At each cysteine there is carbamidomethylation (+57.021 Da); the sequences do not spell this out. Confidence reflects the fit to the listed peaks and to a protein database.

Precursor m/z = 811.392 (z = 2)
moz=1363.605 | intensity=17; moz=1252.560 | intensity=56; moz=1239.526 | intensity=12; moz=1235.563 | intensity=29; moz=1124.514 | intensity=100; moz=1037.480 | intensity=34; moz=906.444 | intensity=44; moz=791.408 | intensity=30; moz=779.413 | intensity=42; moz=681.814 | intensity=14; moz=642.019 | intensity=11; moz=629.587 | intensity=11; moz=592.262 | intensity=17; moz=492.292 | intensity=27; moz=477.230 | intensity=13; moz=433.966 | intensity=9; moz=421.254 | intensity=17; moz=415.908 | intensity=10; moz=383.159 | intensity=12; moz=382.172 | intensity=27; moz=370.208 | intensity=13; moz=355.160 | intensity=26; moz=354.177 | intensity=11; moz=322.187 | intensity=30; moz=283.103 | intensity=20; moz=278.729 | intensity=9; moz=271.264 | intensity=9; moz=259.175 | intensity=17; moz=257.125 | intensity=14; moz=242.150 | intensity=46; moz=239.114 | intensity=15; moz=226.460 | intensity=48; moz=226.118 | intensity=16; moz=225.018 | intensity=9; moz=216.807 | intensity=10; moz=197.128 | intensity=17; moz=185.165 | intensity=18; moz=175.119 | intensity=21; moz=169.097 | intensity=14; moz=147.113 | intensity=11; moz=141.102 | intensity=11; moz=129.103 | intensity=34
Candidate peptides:
  GALQQSMDNNAAVFR	99%
PTMs: none
Elemental formula: C67H108N22O23S
Calculated mass: 1620.7678 Da
Explained intensity: 49%
Residues the ladder does not order: G1-L3, N9-A11
Interpreted peaks:
1124.514  y10
1252.560  y11
242.150  b3
906.444  y8
1037.480  y9
791.408  y7
322.187  y2
492.292  y4
175.119  y1
421.254  y3
1363.605  y12-NH3
257.125  QQ internal
681.814  y12-H2O++
370.208  b4

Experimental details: Conditions of this sample: organism: Mycobacterium smegmatis; material: cell lysate immunoprecipitate; treatment: anti-FLAG pull-down; time: 12 h growth. Proteins were subjected to digestion with trypsin. Note that the data were acquired on orbitrap with HCD fragmentation.